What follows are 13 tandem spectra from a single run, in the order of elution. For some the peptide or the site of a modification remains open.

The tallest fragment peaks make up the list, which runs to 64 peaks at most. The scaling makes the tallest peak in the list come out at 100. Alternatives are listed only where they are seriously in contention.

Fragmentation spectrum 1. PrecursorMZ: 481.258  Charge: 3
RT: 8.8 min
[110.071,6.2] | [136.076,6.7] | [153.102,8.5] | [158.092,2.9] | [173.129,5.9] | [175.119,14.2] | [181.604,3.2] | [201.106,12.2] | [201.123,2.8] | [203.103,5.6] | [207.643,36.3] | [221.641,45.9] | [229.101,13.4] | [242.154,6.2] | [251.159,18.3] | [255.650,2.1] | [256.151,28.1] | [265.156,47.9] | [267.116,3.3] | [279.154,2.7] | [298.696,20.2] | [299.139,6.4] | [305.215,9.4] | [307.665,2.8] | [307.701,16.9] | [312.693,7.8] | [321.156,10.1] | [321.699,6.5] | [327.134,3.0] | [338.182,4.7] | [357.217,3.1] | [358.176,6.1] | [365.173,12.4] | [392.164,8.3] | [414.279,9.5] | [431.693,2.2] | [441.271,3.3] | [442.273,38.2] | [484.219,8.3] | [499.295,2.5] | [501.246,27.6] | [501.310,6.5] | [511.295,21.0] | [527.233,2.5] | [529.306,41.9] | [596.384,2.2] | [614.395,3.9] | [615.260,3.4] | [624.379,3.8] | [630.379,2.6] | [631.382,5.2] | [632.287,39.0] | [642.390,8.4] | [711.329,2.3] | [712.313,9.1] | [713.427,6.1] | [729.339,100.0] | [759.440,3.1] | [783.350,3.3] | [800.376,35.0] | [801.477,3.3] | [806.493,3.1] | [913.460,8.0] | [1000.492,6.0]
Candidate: (+304.21)-HSLAPMYYR, almost certain, 99%
Matched intensity: 79%
Matched peaks: [(175.119, "y1"), (338.182, "y2"), (501.246, "y3"), (632.287, "y4"), (729.339, "y5"), (365.173, "y5²⁺"), (800.376, "y6"), (913.460, "y7"), (1000.492, "y8"), (442.273, "b1"), (221.641, "b1²⁺"), (529.306, "b2"), (265.156, "b2²⁺"), (642.390, "b3"), (321.699, "b3²⁺"), (713.427, "b4"), (357.217, "b4²⁺"), (158.092, "y1-NH3"), (321.156, "y2-NH3"), (484.219, "y3-NH3"), (615.260, "y4-NH3"), (712.313, "y5-NH3"), (783.350, "y6-NH3"), (511.295, "b2-H2O"), (256.151, "b2-H2O²⁺"), (624.379, "b3-H2O"), (312.693, "b3-H2O²⁺"), (414.279, "a1"), (501.310, "a2"), (614.395, "a3"), (173.129, "internal-SL-CO"), (201.106, "internal-PM-CO"), (201.123, "internal-SL"), (229.101, "internal-PM"), (299.139, "internal-YY-CO"), (327.134, "internal-YY"), (392.164, "internal-PMY"), (110.071, "imm. H"), (136.076, "imm. Y"), (305.215, "cleaved tag")]

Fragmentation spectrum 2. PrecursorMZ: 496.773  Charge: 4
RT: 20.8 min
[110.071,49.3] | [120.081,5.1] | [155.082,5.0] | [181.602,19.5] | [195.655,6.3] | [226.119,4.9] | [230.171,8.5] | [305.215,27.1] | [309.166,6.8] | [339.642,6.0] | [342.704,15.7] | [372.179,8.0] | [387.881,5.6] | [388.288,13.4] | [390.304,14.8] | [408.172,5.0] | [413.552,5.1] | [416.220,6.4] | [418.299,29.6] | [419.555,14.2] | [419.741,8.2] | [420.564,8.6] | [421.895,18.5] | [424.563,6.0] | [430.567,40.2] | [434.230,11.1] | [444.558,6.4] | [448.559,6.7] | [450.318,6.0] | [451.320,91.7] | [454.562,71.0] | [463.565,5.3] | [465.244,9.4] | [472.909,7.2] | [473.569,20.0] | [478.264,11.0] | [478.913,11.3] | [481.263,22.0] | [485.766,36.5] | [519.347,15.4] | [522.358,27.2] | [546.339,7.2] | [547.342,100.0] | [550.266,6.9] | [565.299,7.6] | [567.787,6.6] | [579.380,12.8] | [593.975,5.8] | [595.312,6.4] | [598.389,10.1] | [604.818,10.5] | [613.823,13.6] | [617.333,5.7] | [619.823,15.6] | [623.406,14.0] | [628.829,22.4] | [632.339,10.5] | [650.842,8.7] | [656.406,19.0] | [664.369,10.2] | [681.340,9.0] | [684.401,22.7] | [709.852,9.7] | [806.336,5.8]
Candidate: (+304.21)-IEHPGLSIGDTAK(+304.21) plus a calcium ion in place of two protons (+37.947 Da), site not determined, highly likely, 90%
Species: Mus musculus
Matched peaks: [(451.320, "y1"), (522.358, "y2"), (623.406, "y3"), (650.842, "y10²⁺"), (418.299, "b1"), (547.342, "b2"), (684.401, "b3"), (342.704, "b3²⁺"), (419.741, "b5²⁺"), (681.340, "b10²⁺"), (390.304, "a1"), (519.347, "a2"), (656.406, "a3"), (155.082, "internal-PG"), (110.071, "imm. H"), (305.215, "cleaved tag")]

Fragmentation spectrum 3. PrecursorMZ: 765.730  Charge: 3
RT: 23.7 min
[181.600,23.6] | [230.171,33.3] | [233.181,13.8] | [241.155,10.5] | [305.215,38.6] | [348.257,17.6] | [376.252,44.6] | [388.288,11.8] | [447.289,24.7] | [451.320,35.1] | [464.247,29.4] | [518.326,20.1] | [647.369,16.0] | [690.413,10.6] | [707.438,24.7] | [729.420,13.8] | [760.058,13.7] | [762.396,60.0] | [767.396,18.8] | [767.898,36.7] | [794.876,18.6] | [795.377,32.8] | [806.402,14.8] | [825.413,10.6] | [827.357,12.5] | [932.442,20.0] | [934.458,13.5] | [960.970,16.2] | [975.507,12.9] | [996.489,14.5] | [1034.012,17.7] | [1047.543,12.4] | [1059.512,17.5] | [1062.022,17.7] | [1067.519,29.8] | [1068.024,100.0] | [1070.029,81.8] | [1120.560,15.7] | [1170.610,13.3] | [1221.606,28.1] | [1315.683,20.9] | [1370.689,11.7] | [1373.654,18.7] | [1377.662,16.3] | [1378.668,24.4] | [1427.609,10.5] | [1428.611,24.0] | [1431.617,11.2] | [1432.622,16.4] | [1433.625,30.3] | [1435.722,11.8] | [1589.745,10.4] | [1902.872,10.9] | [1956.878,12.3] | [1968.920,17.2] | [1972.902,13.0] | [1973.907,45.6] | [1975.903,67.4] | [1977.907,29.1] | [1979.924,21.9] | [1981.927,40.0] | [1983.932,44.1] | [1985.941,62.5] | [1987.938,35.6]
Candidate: (+304.21)-AAAEDVNVTFEDQQK(+304.21) with a sodium ion in place of a proton (+21.982 Da); the site is not settled, highly likely, 90%
Species: Mus musculus
Matched peaks: [(451.320, "y1"), (707.438, "y3"), (1120.560, "y6"), (1221.606, "y7"), (767.396, "y10²⁺"), (376.252, "b1"), (447.289, "b2"), (518.326, "b3"), (647.369, "b4"), (762.396, "b5"), (975.507, "b7"), (690.413, "y3-NH3"), (348.257, "a1"), (760.058, "parent-NH3³⁺"), (305.215, "cleaved tag")]

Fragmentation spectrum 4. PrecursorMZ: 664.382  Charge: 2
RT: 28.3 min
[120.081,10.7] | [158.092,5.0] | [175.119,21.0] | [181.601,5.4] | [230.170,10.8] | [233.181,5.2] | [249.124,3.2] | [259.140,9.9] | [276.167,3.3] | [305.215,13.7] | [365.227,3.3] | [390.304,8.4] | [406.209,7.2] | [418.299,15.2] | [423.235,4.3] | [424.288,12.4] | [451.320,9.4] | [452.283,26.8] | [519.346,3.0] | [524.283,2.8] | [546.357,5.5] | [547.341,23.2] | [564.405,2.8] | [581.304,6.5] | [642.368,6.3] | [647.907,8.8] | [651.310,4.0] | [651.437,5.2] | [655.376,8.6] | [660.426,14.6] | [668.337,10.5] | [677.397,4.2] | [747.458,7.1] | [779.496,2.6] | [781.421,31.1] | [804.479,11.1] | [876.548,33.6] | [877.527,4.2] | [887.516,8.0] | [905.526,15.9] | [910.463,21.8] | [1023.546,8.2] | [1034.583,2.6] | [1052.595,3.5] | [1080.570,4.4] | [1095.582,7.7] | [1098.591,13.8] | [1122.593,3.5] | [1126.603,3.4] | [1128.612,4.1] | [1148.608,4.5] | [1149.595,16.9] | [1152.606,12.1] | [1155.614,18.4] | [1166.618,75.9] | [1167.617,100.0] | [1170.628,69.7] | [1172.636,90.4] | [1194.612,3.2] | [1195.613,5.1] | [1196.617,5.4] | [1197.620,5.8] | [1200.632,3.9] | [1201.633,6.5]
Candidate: (+304.21)-LEISGTFTR, almost certain, 99%
Matched intensity: 31% | Species: Mus musculus
Matched peaks: [(175.119, "y1"), (276.167, "y2"), (423.235, "y3"), (524.283, "y4"), (581.304, "y5"), (668.337, "y6"), (781.421, "y7"), (910.463, "y8"), (418.299, "b1"), (547.341, "b2"), (660.426, "b3"), (747.458, "b4"), (804.479, "b5"), (905.526, "b6"), (1052.595, "b7"), (158.092, "y1-NH3"), (259.140, "y2-NH3"), (406.209, "y3-NH3"), (651.310, "y6-NH3"), (887.516, "b6-H2O"), (1034.583, "b7-H2O"), (390.304, "a1"), (519.346, "a2"), (877.527, "a6"), (655.376, "parent-H2O²⁺"), (120.081, "imm. F"), (305.215, "cleaved tag")]

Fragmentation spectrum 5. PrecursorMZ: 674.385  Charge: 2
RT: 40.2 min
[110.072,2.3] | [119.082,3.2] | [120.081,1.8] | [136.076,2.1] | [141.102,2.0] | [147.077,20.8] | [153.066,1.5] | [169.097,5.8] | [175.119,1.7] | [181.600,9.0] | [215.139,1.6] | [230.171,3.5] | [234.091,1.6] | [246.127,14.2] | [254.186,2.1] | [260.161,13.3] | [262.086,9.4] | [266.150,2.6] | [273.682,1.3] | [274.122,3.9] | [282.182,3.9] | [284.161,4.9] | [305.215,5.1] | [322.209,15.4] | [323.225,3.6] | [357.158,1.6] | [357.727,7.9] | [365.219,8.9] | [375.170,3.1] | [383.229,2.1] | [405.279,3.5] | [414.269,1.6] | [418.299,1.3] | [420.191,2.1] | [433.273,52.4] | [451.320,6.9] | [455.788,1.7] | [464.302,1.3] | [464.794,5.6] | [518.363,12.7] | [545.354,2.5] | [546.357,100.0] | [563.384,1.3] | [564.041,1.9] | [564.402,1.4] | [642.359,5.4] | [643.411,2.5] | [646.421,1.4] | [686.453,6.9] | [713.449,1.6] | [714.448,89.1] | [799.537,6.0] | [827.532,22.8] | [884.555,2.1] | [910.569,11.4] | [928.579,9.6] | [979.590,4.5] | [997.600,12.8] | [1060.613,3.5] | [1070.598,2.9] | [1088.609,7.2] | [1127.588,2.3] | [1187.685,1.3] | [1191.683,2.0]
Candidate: (+304.21)-QIPAITC(+57.02)IQ, almost certain, 99%
Matched intensity: 76% | Species: Mus musculus
Matched peaks: [(147.077, "y1"), (260.161, "y2"), (420.191, "y3"), (433.273, "b1"), (546.357, "b2"), (643.411, "b3"), (714.448, "b4"), (827.532, "b5"), (928.579, "b6"), (1088.609, "b7"), (910.569, "b6-H2O"), (1070.598, "b7-H2O"), (405.279, "a1"), (518.363, "a2"), (686.453, "a4"), (799.537, "a5"), (1060.613, "a7"), (141.102, "internal-PA-CO"), (169.097, "internal-PA"), (215.139, "internal-IT"), (234.091, "internal-TC(+57.02)-CO"), (246.127, "internal-C(+57.02)I-CO"), (262.086, "internal-TC(+57.02)"), (274.122, "internal-C(+57.02)I"), (282.182, "internal-IPA"), (357.158, "internal-ITC(+57.02)-H2O"), (375.170, "internal-ITC(+57.02)"), (383.229, "internal-PAIT"), (305.215, "cleaved tag")]

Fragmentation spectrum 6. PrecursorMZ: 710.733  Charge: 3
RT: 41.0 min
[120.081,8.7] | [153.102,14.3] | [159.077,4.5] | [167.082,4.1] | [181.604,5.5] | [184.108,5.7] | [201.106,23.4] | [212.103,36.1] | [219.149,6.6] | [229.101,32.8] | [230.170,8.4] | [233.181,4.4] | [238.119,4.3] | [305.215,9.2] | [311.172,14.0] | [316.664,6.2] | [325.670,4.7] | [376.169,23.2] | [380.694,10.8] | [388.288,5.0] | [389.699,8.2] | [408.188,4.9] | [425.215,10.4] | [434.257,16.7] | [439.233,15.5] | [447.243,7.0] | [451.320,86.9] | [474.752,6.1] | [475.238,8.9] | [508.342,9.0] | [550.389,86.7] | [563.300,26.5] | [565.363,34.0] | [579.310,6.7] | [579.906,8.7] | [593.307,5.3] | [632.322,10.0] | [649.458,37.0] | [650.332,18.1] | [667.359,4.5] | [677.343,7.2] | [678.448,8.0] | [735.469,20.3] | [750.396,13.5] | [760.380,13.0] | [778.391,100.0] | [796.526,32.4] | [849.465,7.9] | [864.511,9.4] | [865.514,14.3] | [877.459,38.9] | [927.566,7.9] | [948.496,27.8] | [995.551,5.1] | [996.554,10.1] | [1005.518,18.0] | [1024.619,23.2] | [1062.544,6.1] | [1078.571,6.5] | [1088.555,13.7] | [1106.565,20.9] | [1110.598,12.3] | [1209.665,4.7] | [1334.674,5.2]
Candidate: (+304.21)-EESQVAGTPMFVVK(+304.21), almost certain, 99%
Matched intensity: 67% | Species: Mus musculus
Matched peaks: [(451.320, "y1"), (550.389, "y2"), (649.458, "y3"), (796.526, "y4"), (927.566, "y5"), (1024.619, "y6"), (434.257, "b1"), (563.300, "b2"), (650.332, "b3"), (778.391, "b4"), (877.459, "b5"), (948.496, "b6"), (1005.518, "b7"), (1106.565, "b8"), (632.322, "b3-H2O"), (760.380, "b4-H2O"), (1088.555, "b8-H2O"), (750.396, "a4"), (849.465, "a5"), (1078.571, "a8"), (159.077, "internal-GT"), (201.106, "internal-PM-CO"), (229.101, "internal-PM"), (376.169, "internal-PMF"), (475.238, "internal-PMFV"), (120.081, "imm. F"), (305.215, "cleaved tag")]

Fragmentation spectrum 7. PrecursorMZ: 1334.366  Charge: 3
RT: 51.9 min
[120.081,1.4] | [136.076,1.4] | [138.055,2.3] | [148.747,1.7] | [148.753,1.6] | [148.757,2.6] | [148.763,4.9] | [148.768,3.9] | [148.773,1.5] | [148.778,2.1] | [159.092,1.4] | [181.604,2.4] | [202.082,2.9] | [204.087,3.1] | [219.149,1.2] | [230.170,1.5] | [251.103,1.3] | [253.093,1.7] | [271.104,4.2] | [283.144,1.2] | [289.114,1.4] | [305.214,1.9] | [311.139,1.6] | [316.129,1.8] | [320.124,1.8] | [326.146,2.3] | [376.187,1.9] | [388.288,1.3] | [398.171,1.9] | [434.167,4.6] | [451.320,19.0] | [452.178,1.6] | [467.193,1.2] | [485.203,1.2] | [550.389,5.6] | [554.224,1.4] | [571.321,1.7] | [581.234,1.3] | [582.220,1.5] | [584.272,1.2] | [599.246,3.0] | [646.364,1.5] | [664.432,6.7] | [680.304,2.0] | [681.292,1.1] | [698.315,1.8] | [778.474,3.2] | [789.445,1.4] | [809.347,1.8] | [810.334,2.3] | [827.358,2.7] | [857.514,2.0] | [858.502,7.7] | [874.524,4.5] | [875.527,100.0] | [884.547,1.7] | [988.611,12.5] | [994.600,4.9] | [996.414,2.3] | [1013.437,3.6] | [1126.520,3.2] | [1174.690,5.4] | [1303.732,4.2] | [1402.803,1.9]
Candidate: (+304.21)-EVDEQM(+15.99)LSVQSK(+304.21)N(+0.98)SSYFVEWIPNNVK(+304.21) as its M+1 isotope, about even, 55%; alternatively (+304.21)-EVDEQM(+15.99)LSVQ(+0.98)SK(+304.21)NSSYFVEWIPNNVK(+304.21) as its M+1 isotope, less likely, 15%; alternatively (+304.21)-EVDEQ(+0.98)M(+15.99)LSVQSK(+304.21)NSSYFVEWIPNNVK(+304.21) as its M+1 isotope, less likely, 10%; alternatively none of these, less likely, 20%
Species: Mus musculus
Matched peaks, taking the likeliest candidate: [(451.320, "y1"), (550.389, "y2"), (664.432, "y3"), (778.474, "y4"), (875.527, "y5"), (988.611, "y6"), (1174.690, "y7"), (1303.732, "y8"), (1402.803, "y9"), (858.502, "y5-NH3"), (251.103, "internal-SY"), (283.144, "internal-YF-CO"), (311.139, "internal-YF"), (316.129, "internal-EW"), (326.146, "internal-PNN"), (376.187, "internal-FVE"), (398.171, "internal-SYF"), (485.203, "internal-SSYF"), (120.081, "imm. F"), (136.076, "imm. Y"), (159.092, "imm. W"), (305.214, "cleaved tag")]

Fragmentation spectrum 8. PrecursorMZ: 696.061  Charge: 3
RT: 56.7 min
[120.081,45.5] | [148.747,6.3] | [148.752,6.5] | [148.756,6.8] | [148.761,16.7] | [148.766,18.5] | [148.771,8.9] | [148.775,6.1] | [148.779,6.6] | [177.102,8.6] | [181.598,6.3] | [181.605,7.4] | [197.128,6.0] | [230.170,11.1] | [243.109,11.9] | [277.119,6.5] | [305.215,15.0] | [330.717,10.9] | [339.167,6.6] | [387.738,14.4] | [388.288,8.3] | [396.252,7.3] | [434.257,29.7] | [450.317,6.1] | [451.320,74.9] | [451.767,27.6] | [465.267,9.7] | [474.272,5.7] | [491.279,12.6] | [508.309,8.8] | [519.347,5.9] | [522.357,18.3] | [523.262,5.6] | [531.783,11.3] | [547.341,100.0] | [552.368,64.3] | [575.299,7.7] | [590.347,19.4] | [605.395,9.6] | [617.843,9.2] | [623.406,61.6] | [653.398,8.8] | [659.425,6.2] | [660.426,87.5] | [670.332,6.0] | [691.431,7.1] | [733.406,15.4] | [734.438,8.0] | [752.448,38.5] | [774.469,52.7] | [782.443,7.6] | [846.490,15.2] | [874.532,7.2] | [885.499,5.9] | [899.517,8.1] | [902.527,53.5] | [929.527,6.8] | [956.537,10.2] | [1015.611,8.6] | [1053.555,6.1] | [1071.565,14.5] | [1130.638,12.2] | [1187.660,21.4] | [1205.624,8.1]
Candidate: (+304.21)-ELLNQLDGFEATK(+304.21), almost certain, 99%
Matched intensity: 66% | Species: Mus musculus
Matched peaks: [(451.320, "y1"), (552.368, "y2"), (623.406, "y3"), (752.448, "y4"), (899.517, "y5"), (956.537, "y6"), (1071.565, "y7"), (434.257, "b1"), (547.341, "b2"), (660.426, "b3"), (774.469, "b4"), (902.527, "b5"), (1015.611, "b6"), (1130.638, "b7"), (1187.660, "b8"), (605.395, "y3-H2O"), (734.438, "y4-H2O"), (1053.555, "y7-H2O"), (885.499, "b5-NH3"), (519.347, "a2"), (874.532, "a5"), (243.109, "internal-NQ"), (277.119, "internal-FE"), (120.081, "imm. F"), (305.215, "cleaved tag")]

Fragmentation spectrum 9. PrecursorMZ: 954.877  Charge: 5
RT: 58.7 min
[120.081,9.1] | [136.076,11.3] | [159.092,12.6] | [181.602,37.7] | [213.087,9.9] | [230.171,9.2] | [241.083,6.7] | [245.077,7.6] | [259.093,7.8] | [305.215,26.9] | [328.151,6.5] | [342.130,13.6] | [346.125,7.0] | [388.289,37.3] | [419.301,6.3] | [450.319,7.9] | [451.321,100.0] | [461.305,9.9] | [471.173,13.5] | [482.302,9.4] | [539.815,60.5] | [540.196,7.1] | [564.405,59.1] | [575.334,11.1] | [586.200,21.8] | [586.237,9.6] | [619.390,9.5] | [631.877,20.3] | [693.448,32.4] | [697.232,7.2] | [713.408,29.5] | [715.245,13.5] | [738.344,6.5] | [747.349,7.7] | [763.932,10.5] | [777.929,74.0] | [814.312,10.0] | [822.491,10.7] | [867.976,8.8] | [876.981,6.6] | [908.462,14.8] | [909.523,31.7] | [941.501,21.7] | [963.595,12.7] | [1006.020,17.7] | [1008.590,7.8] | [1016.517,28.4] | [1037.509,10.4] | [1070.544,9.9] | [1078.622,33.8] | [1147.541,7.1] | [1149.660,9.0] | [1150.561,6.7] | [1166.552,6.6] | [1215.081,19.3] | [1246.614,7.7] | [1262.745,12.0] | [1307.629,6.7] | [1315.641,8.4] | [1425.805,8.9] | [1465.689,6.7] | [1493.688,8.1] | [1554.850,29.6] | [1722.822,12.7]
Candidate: (+304.21)-RFEIIN(+0.98)AIYEPTEEEC(+57.02)EWK(+304.21)PDEEDEVSEELK(+304.21) as its M+1 isotope, highly likely, 90%
Matched intensity: 81% | Species: Mus musculus
Matched peaks: [(451.321, "y1"), (564.405, "y2"), (693.448, "y3"), (822.491, "y4"), (909.523, "y5"), (1008.590, "y6"), (1722.822, "y12"), (1315.641, "y16²⁺"), (963.595, "b5"), (482.302, "b5²⁺"), (1078.622, "b6"), (539.815, "b6²⁺"), (1149.660, "b7"), (575.334, "b7²⁺"), (1262.745, "b8"), (631.877, "b8²⁺"), (1425.805, "b9"), (713.408, "b9²⁺"), (1554.850, "b10"), (777.929, "b10²⁺"), (876.981, "b12²⁺"), (941.501, "b13²⁺"), (1006.020, "b14²⁺"), (1070.544, "b15²⁺"), (1150.561, "b16²⁺"), (1215.081, "b17²⁺"), (1016.517, "b19³⁺"), (867.976, "b12-H2O²⁺"), (213.087, "internal-PD"), (241.083, "internal-EE-H2O"), (245.077, "internal-DE"), (259.093, "internal-EE"), (328.151, "internal-EPT"), (342.130, "internal-PDE"), (346.125, "internal-SEE"), (471.173, "internal-PDEE"), (586.200, "internal-PDEED"), (586.237, "internal-PTEEE"), (619.390, "internal-WK(+304.21)"), (715.245, "internal-PDEEDE"), (908.462, "internal-C(+57.02)EWK(+304.21)"), (120.081, "imm. F"), (136.076, "imm. Y"), (159.092, "imm. W"), (305.215, "cleaved tag")]

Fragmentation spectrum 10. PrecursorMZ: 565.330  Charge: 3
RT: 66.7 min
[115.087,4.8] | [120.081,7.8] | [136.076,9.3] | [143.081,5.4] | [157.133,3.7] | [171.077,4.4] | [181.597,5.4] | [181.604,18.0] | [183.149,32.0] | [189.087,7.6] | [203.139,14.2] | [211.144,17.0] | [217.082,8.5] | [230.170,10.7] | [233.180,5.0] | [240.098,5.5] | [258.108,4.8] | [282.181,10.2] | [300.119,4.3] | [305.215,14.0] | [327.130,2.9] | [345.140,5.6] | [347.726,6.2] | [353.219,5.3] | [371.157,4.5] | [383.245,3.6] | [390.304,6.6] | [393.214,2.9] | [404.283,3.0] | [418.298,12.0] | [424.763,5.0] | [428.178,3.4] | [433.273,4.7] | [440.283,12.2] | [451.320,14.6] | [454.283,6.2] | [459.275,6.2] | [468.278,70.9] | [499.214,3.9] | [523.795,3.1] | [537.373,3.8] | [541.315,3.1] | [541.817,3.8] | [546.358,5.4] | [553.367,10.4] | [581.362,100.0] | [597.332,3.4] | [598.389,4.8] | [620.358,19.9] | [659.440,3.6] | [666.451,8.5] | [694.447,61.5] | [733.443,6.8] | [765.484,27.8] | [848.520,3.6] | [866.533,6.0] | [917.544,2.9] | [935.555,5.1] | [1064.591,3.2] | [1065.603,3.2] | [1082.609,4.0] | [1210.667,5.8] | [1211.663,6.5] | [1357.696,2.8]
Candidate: (+304.21)-YLIATSEQPIAAL, almost certain, 99%
Matched intensity: 70% | Species: Mus musculus
Matched peaks: [(203.139, "y2"), (468.278, "b1"), (581.362, "b2"), (694.447, "b3"), (765.484, "b4"), (866.533, "b5"), (1082.609, "b7"), (1210.667, "b8"), (848.520, "b5-H2O"), (935.555, "b6-H2O"), (1064.591, "b7-H2O"), (440.283, "a1"), (553.367, "a2"), (666.451, "a3"), (115.087, "internal-AA-CO"), (143.081, "internal-AA"), (171.077, "internal-TS-H2O"), (183.149, "internal-PI-CO"), (189.087, "internal-TS"), (211.144, "internal-PI"), (217.082, "internal-SE"), (240.098, "internal-EQ-H2O"), (258.108, "internal-EQ"), (282.181, "internal-PIA"), (327.130, "internal-SEQ-H2O"), (345.140, "internal-SEQ"), (353.219, "internal-PIAA"), (136.076, "imm. Y"), (305.215, "cleaved tag"), (1065.603, "b7-H2O isotope"), (1211.663, "b8 isotope")]

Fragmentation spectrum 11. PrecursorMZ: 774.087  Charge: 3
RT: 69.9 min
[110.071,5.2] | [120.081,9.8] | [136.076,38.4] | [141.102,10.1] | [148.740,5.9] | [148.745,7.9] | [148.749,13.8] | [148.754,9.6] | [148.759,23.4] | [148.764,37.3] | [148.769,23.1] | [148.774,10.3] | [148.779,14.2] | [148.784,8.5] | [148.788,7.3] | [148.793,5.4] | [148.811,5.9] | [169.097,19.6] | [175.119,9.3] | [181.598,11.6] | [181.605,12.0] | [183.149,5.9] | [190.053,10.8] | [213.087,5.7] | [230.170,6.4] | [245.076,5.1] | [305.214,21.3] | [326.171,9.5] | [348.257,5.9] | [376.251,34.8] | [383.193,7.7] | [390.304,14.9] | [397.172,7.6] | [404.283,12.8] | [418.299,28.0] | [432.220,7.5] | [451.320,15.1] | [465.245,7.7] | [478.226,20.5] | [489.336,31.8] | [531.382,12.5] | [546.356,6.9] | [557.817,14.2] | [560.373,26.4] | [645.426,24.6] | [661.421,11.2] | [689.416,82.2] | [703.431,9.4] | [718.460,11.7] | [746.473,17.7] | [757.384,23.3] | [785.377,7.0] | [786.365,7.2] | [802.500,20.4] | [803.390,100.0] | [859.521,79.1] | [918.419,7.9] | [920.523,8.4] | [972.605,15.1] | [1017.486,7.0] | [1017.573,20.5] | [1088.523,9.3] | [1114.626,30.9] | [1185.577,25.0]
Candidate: (+304.21)-AIAELGIYPAVDPLDSTS(+27.99)R, less likely, 35%; alternatively (+304.21)-AIAELGIYPAVDPLDS(+27.99)TSR, less likely, 35%; alternatively (+304.21)-AIAELGIYPAVDPLDST(+27.99)SR, less likely, 15%
The fragments leave the site open.
Species: Mus musculus
Matched peaks, taking the likeliest candidate: [(175.119, "y1"), (478.226, "y4"), (803.390, "y7"), (918.419, "y8"), (1017.486, "y9"), (1088.523, "y10"), (1185.577, "y11"), (376.251, "b1"), (489.336, "b2"), (560.373, "b3"), (689.416, "b4"), (802.500, "b5"), (859.521, "b6"), (972.605, "b7"), (785.377, "y7-H2O"), (786.365, "y7-NH3"), (348.257, "a1"), (661.421, "a4"), (141.102, "internal-PA-CO"), (169.097, "internal-PA"), (213.087, "internal-DP"), (326.171, "internal-DPL"), (383.193, "internal-PAVD"), (136.076, "imm. Y"), (305.214, "cleaved tag")]

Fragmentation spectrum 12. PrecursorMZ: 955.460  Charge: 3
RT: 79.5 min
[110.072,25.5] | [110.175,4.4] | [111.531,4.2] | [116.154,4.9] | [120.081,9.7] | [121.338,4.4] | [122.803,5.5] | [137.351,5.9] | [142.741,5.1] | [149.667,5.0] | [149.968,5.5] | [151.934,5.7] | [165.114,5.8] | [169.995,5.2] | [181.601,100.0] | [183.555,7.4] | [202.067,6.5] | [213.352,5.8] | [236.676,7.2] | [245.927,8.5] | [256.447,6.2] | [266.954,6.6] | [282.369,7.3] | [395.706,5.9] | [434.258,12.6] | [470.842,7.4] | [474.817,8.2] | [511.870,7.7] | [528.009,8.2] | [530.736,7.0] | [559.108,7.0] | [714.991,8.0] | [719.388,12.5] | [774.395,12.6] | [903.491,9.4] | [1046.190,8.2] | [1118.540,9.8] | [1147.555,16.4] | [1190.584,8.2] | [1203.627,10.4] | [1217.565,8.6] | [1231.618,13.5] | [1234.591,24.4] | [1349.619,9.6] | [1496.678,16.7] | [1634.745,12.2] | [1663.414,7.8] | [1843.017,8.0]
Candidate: (+304.21)-EGLN(+0.98)GGGGGGGIHFDSPFEFGFTFR, highly likely, 85%; alternatively none of these, less likely, 15%
Matched intensity: 36% | Species: Mus musculus
Matched peaks: [(774.395, "y6"), (1147.555, "y9"), (1234.591, "y10"), (1349.619, "y11"), (1496.678, "y12"), (434.258, "b1"), (719.388, "b4"), (1118.540, "b11"), (1231.618, "b12"), (1217.565, "y10-NH3"), (1203.627, "a12"), (110.072, "imm. H"), (120.081, "imm. F")]

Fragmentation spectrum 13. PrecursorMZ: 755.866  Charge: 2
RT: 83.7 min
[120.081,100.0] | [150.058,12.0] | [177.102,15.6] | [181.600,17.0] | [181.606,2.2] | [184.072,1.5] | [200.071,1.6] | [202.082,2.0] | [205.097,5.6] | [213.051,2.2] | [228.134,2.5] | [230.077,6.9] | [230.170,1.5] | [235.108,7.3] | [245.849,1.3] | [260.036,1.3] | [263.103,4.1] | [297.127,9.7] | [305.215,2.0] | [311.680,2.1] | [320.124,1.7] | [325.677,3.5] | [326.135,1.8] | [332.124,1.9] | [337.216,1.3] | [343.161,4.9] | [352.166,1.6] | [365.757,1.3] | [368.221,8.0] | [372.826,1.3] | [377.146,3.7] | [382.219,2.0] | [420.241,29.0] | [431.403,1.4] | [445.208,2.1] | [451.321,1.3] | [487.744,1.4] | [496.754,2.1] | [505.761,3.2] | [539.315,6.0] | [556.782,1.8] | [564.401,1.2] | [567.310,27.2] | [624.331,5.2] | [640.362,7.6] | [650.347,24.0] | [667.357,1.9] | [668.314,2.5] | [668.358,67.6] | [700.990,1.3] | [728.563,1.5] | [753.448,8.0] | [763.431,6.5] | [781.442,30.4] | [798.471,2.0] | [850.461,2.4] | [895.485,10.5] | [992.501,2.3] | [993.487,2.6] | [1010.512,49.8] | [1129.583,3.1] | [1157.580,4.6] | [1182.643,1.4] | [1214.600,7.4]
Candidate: (+304.21)-DFTLNDFGFM, almost certain, 99%
Matched intensity: 85% | Species: Mus musculus
Matched peaks: [(150.058, "y1"), (297.127, "y2"), (420.241, "b1"), (567.310, "b2"), (668.358, "b3"), (781.442, "b4"), (895.485, "b5"), (1010.512, "b6"), (1157.580, "b7"), (1214.600, "b8"), (650.347, "b3-H2O"), (763.431, "b4-H2O"), (992.501, "b6-H2O"), (993.487, "b6-NH3"), (539.315, "a2"), (640.362, "a3"), (753.448, "a4"), (1129.583, "a7"), (177.102, "internal-FG-CO"), (202.082, "internal-ND-CO"), (205.097, "internal-FG"), (228.134, "internal-LN"), (230.077, "internal-ND"), (235.108, "internal-DF-CO"), (263.103, "internal-DF"), (320.124, "internal-DFG"), (343.161, "internal-LND"), (352.166, "internal-FGF"), (377.146, "internal-NDF"), (120.081, "imm. F"), (305.215, "cleaved tag")]

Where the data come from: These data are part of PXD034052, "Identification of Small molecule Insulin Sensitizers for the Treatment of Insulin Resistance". Sampled organism(s): Mus musculus. Sample details: multiplex: pooled TMTpro-16plex channels of mixed experimental conditions. The protease here was trypsin. Note that the data were acquired on Orbitrap Eclipse with HCD fragmentation.